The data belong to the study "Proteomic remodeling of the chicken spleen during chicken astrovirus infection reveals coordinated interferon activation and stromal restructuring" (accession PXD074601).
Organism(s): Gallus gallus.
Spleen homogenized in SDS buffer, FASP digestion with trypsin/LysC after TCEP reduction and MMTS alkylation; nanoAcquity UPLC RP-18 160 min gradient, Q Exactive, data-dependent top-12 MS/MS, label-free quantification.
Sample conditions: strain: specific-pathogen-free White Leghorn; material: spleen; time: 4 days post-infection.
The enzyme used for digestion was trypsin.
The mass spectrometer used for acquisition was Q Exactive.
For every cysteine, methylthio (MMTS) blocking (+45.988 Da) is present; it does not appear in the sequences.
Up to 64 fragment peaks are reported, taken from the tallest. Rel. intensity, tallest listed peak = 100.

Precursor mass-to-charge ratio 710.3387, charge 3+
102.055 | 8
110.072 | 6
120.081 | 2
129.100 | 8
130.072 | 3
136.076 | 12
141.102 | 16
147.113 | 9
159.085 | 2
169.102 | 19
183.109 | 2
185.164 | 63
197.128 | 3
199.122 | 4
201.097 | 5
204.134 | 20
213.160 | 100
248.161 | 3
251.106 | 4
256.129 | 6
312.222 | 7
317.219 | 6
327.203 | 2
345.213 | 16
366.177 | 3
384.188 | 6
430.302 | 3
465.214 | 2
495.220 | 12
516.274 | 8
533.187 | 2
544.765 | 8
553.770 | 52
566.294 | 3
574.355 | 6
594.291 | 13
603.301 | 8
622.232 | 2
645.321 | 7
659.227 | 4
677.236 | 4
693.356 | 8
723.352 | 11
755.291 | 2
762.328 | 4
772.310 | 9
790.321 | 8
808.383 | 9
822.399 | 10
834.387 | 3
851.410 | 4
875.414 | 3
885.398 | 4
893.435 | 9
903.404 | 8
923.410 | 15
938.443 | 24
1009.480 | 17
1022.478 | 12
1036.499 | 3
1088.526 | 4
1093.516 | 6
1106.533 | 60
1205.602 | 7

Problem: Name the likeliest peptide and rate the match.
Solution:
1. DELHVVEAEALDYEGNPTK 0.99

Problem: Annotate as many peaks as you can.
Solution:
mz,ion
102.055,imm E
110.072,imm H
136.076,imm Y
147.113,y_1
248.161,y_2
327.203,y_3-18
345.213,y_3
495.220,b_4
516.274,y_5
566.294,a_5
594.291,b_5
645.321,y_6
693.356,b_6
808.383,y_7
822.399,b_7
893.435,b_8
923.410,y_8
1022.478,b_9
1036.499,y_9
1093.516,b_10

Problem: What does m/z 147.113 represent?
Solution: Identity of m/z 147.113: y_1 - the last residue (K), charge 1+.